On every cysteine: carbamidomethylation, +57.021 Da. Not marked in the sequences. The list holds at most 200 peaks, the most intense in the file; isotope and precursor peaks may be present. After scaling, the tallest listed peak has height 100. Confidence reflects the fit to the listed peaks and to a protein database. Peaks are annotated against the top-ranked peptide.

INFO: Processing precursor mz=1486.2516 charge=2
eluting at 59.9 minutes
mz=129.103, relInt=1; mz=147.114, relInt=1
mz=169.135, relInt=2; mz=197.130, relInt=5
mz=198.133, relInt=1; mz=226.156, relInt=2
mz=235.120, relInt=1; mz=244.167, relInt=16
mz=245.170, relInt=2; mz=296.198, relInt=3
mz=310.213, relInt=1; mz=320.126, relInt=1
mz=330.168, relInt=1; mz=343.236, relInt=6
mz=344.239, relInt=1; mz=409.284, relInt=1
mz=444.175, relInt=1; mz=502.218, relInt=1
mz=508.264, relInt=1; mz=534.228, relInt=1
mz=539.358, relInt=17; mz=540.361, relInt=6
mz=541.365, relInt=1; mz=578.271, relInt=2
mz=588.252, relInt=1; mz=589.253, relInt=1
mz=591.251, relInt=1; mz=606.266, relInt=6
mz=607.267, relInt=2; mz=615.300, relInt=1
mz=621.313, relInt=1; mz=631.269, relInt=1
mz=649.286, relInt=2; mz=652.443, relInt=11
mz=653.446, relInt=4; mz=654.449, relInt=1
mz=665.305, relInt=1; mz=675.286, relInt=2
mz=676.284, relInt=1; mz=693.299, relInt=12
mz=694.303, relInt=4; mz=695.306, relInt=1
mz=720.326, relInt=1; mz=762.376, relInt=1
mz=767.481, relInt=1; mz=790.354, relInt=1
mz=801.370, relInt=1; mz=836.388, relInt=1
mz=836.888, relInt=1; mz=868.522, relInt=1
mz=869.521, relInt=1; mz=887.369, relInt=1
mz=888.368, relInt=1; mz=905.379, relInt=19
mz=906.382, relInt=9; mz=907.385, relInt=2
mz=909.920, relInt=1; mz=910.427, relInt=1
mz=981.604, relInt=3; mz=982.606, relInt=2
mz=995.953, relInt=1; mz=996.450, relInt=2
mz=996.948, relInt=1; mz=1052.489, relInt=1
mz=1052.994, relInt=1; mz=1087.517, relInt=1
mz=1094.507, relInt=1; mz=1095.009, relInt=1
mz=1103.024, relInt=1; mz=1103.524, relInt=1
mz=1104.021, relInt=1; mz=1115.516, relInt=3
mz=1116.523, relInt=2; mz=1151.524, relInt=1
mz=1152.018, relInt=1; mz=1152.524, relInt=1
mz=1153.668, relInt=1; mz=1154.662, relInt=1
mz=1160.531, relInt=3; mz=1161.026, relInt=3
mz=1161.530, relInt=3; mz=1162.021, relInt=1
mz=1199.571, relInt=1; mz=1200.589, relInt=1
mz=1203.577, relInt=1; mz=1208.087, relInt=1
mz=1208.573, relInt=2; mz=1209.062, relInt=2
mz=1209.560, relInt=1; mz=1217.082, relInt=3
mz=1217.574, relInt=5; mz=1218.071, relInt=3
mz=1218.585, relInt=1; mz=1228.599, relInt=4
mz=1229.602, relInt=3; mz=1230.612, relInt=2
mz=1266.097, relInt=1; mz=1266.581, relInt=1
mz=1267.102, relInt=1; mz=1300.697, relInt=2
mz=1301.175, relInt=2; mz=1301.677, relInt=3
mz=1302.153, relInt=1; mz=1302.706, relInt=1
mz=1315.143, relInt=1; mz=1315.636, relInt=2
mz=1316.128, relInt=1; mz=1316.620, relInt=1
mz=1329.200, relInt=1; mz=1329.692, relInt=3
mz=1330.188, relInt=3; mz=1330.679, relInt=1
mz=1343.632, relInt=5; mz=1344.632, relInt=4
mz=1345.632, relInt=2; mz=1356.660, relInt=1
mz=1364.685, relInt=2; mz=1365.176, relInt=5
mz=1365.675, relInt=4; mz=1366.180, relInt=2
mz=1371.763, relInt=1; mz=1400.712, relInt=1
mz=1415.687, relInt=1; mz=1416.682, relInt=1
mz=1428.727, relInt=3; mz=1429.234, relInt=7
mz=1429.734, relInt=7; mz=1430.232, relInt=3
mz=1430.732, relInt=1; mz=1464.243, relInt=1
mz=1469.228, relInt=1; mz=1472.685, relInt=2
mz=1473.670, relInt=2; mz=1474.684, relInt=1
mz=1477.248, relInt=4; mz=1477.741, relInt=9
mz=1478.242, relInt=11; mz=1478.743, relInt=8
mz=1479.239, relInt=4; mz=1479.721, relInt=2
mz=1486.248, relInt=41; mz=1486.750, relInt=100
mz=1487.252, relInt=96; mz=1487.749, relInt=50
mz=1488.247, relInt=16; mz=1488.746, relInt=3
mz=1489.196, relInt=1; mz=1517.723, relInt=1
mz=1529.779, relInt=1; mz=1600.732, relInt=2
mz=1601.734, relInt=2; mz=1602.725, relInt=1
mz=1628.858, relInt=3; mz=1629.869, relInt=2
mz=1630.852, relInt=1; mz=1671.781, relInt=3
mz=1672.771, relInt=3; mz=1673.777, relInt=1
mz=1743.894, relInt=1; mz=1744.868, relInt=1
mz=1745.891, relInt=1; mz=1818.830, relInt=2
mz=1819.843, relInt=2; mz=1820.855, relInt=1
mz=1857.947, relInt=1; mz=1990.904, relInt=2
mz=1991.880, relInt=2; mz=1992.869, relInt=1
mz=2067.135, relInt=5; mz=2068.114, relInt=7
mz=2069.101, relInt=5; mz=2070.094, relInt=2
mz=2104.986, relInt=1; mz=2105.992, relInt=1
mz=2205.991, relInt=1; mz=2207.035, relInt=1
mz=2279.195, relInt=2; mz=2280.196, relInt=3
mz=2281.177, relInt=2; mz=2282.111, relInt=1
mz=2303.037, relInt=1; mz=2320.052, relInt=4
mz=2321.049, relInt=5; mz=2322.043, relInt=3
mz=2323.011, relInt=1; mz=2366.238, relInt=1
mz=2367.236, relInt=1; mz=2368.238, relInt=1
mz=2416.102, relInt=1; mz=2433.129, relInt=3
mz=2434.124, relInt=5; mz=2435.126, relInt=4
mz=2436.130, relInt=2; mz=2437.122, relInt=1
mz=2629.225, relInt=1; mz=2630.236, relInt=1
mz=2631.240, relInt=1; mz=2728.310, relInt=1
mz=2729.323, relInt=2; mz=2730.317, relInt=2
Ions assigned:
129.103,y1-H2O
147.114,y1
169.135,int(PV-CO)
197.130,int(PV)
198.133,int(PV) 13C
226.156,y2-H2O
235.120,int(PH)
244.167,y2
245.170,y2 13C
296.198,int(PVV)
310.213,int(LPV)
320.126,int(FGD)
330.168,int(DLT)
343.236,y3
344.239,y3 13C
409.284,int(LPVV)
444.175,int(DEQA)
539.358,y5
540.361,y5 13C
541.365,y5 13C2
578.271,a7
588.252,b7-H2O
589.253,b7-H2O 13C
606.266,b7
607.267,b7 13C
652.443,y6
653.446,y6 13C
654.449,y6 13C2
665.305,a8
675.286,b8-H2O
676.284,b8-H2O 13C
693.299,b8
694.303,b8 13C
695.306,b8 13C2
767.481,y7
790.354,b9
836.388,b17++
836.888,b17++ 13C
868.522,y8
869.521,y8 13C
887.369,b10-H2O
888.368,b10-H2O 13C
905.379,b10
906.382,b10 13C
907.385,b10 13C2
909.920,b18++
910.427,b18++ 13C
981.604,y9
982.606,y9 13C
995.953,b20++
996.450,b20++ 13C
996.948,b20++ 13C2
1052.489,b21++
1052.994,b21++ 13C
1087.517,a12
1094.507,b22-NH3++
1095.009,b22-NH3++ 13C
1103.024,b22++
1103.524,b22++ 13C
1104.021,b22++ 13C2
1115.516,b12
1116.523,b12 13C
1151.524,b23-H2O++
1152.018,b23-H2O++ 13C
1152.524,b23-H2O++ 13C2
1153.668,y11
1154.662,y11 13C
1160.531,b23++
1161.026,b23++ 13C
1161.530,b23++ 13C2
1162.021,b23++ 13C3
1208.573,b24-NH3++
1217.082,b24++
1217.574,b24++ 13C
1218.071,b24++ 13C2
1228.599,b13
1229.602,b13 13C
1230.612,b13 13C2
1315.143,b26++
1315.636,a14
1329.200,y25++
1329.692,y25++ 13C
1330.188,y25++ 13C2
1330.679,y25++ 13C3
1343.632,b14
1344.632,b14 13C
1345.632,b14 13C2
1364.685,b27++
1365.176,b27++ 13C
1365.675,b27++ 13C2
1366.180,b27++ 13C3
1371.763,y13
1428.727,y28++
1429.234,y28++ 13C
1429.734,y28++ 13C2
1430.232,y28++ 13C3
1472.685,b15
1477.248,precursor-H2O++
1477.741,precursor-NH3++
1478.242,precursor-NH3++ 13C
1478.743,precursor-NH3++ 13C2
1479.239,precursor-NH3++ 13C3
1486.248,precursor++
1486.750,precursor++ 13C
1487.252,precursor++ 13C2
1487.749,precursor++ 13C3
1600.732,b16
1601.734,b16 13C
1602.725,b16 13C2
1628.858,y15
1629.869,y15 13C
1671.781,b17
1672.771,b17 13C
1673.777,b17 13C2
1743.894,y16
1818.830,b18
1819.843,b18 13C
1820.855,b18 13C2
1990.904,b20
2067.135,y19
2279.195,y21
2280.196,y21 13C
2303.037,b23-NH3
2320.052,b23
2321.049,b23 13C
2322.043,b23 13C2
2366.238,y22
2367.236,y22 13C
2368.238,y22 13C2
2416.102,b24-NH3
2433.129,b24
2434.124,b24 13C
2435.126,b24 13C2
2436.130,b24 13C3
2629.225,b26
2630.236,b26 13C
2631.240,b26 13C2
2728.310,b27
2729.323,b27 13C
2730.317,b27 13C2
Leading candidate: N[+0.9840]GAAGPHSPDPLLDEQAFGDLTDLPVVPK
Assignment confidence: 0.99
Runners-up: none
Mods: deamidation on N1; Molecular formula: C132H203N33O45; Monoisotopic mass: 2970.4611 Da; Precursor mass error: +9.3 ppm; Share of listed intensity explained: 88%; Bond coverage: 21 of 28; Protein: Cdc42 effector protein 4 (CDC42EP4, Q9H3Q1); Position in protein: 167-195; Stretches of unproven order: G2-A4, G5-H7, P11-L12, G19-D20, P25-V26

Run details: Derived from Homo sapiens. Digestion of the proteins employed trypsin. The data were collected using HCD fragmentation.